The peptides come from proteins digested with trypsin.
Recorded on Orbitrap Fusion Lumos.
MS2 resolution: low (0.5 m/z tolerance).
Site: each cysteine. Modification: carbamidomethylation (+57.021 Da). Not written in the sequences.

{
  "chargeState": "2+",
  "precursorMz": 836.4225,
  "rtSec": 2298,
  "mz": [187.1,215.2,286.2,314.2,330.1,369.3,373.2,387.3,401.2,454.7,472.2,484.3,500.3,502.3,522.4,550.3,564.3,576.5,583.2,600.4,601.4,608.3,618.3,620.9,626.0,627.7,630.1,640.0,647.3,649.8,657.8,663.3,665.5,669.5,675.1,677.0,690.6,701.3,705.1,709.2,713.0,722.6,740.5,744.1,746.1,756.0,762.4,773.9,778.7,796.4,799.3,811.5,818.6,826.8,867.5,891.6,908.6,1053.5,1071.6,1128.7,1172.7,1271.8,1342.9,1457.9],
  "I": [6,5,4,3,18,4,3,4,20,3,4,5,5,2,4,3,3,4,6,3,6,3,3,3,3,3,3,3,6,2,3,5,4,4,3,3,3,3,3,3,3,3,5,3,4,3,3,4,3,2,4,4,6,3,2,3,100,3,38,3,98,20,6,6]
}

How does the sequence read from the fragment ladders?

The neutral mass of the precursor (m/z 836.4225, 2+) is 1670.830 Da.

y series, C-terminal end first, starting from the mass of water plus a proton (19.018):
y? 522.4: +503.4 = unidentified residues
y? 669.5: +147.1 = F
y? 740.5: +71.0 = A
y? 811.5: +71.0 = A
y? 908.6: +97.1 = P
y? 1071.6: +163.0 = Y
y? 1172.7: +101.1 = T
y? 1271.8: +99.1 = V
y? 1342.9: +71.1 = A
y? 1457.9: +115.0 = D
From: last y ion; to: whole peptide (MH+); difference: 213.9 = maybe D + V, or L/I + T; order not shown

The b series goes from the N-terminus, and its starting value is a proton (1.007):
b2 215.2: +214.2 = maybe D + V, or L/I + T; order not shown
b3 330.1: +114.9 = D
b4 401.2: +71.1 = A
b5 500.3: +99.1 = V
b6 601.4: +101.1 = T

Putting the steps together: [gap 214.2]DAVTYPAAF[gap 503.4]. This is not a full sequence.

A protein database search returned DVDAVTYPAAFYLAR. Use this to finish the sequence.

DV weighs 214.095, for the gap of 214.2.
YLAR weighs 503.286, for the gap of 503.4.
Peptide mass: 1670.830 Da (calculated).

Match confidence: near certain, 99%
Fragment matches: {"908.6": "y8", "1172.7": "y10", "1071.6": "y9", "401.2": "b4", "1271.8": "y11", "330.1": "b3", "187.1": "a2", "1342.9": "y12", "1457.9": "y13", "601.4": "b6", "215.2": "b2", "740.5": "y6", "500.3": "b5", "669.5": "y5", "522.4": "y4", "472.2": "a5", "811.5": "y7", "891.6": "y8-NH3", "722.6": "y6-H2O", "373.2": "a4"}